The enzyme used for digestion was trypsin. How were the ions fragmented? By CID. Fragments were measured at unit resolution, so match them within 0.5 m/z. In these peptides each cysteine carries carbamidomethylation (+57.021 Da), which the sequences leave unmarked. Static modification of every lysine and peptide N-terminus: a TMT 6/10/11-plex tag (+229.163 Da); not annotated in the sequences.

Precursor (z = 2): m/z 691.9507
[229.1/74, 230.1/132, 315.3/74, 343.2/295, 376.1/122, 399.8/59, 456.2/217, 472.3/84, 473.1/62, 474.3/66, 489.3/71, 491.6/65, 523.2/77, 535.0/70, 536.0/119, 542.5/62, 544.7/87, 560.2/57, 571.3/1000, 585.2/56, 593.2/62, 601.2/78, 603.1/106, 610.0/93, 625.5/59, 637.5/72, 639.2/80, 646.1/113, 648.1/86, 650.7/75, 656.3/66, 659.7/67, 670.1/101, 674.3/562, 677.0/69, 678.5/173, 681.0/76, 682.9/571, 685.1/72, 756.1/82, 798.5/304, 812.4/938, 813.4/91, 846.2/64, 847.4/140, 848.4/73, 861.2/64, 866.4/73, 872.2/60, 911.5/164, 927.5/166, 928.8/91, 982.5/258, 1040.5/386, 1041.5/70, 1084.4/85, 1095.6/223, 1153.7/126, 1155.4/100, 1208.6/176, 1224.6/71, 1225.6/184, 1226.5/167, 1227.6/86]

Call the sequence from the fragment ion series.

At charge 2+, a precursor m/z of 691.9507 gives a neutral mass of 1381.887 Da.

Starting from water plus a proton (19.018), the y series reads from the C-terminus:
y? 472.3: +453.3 = residues left unassigned
y? 585.2: +112.9 = L/I
y? 812.4: +227.2 = a mass that would fit A + R, or L/I + N, or Q + V
y? 927.5: +115.1 = D
y? 1040.5: +113.0 = L/I
MH+ minus the last y ion: 342.4 = L/I with the terminal +229.16

In the b series, reading runs from the N-terminus and begins at a proton (1.007):
b1 343.2: +342.2 = L/I with the terminal +229.16
b2 456.2: +113.0 = L/I
b3 571.3: +115.1 = D
b5 798.5: +227.2 = a mass that would fit A + R, or L/I + N, or Q + V
b6 911.5: +113.0 = L/I
b7 982.5: +71.0 = A
b8 1095.6: +113.1 = L/I
b9 1208.6: +113.0 = L/I
Subtracting water and the last b ion from MH+: 156.3 = R

Together the steps give LLD(227.2 Da)LALLR, with each open stretch written as its mass. L = Leu or Ile.

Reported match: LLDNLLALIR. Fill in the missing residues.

NL weighs 227.127, for the gap of 227.2.
Total: 1381.886 Da calculated, 1381.887 Da from the precursor.

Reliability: 99%
Labelled peaks: 315.3 -> a1; 343.2 -> b1; 456.2 -> b2; 472.3 -> y4; 571.3 -> b3; 585.2 -> y5; 682.9 -> p-H2O²⁺; 798.5 -> b5; 812.4 -> y7; 813.4 -> y7 13C; 911.5 -> b6; 927.5 -> y8; 982.5 -> b7; 1040.5 -> y9; 1041.5 -> y9 13C; 1095.6 -> b8; 1208.6 -> b9